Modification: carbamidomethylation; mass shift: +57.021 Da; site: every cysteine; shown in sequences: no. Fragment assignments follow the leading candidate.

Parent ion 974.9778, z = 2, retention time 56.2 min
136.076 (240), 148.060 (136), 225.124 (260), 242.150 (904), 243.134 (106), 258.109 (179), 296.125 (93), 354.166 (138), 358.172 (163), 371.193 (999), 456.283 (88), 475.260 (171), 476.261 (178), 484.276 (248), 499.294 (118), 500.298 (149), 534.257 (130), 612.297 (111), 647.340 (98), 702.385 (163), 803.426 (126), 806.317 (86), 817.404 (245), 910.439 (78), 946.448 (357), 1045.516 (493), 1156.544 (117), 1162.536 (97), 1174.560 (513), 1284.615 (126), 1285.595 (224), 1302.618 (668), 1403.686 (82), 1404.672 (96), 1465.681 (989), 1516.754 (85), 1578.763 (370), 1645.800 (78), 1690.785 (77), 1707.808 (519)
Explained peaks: 148.06 = y1, 702.39 = y6, 817.40 = y7, 946.45 = y8, 1045.52 = y9, 1174.56 = y10, 1302.62 = y11, 1465.68 = y12, 1578.76 = y13, 1707.81 = y14, 242.15 = b2, 371.19 = b3, 484.28 = b4, 647.34 = b5, 1403.69 = b11, 1516.75 = b12, 1645.80 = b13, 1156.54 = y10-18, 1284.62 = y11-18, 1285.60 = y11-17, 1690.79 = y14-17, 225.12 = b2-17, 354.17 = b3-17, 456.28 = a4, 243.13 = internal-EL, 258.11 = internal-QE, 534.26 = internal-QELY, 136.08 = immonium Y
Best hit: LQELYQEVEDRIEGVE
Match probability: 0.99
Not ruled out: n/a
Molecular formula: C84H133N21O32
Theoretical neutral mass: 1947.9426 Da
Bond coverage: 13 of 15
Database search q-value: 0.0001
From protein: magnesium chelatase (chlH, P73020)
Species: Synechocystis sp.
Observed mass: 1947.941 Da

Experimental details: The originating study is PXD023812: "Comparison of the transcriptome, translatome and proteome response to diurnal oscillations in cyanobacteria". The sample under study is from Synechocystis sp. PCC 6803 substr. GT-I. Sample details: strain: PCC 6803 substrain GT-I; material: cells; medium: BG-11; setting: turbidostat photobioreactor, artificial day-night light regime, 7% CO2. Digestion enzyme: trypsin. Fragmentation was carried out by HCD, with Q Exactive HF as the instrument.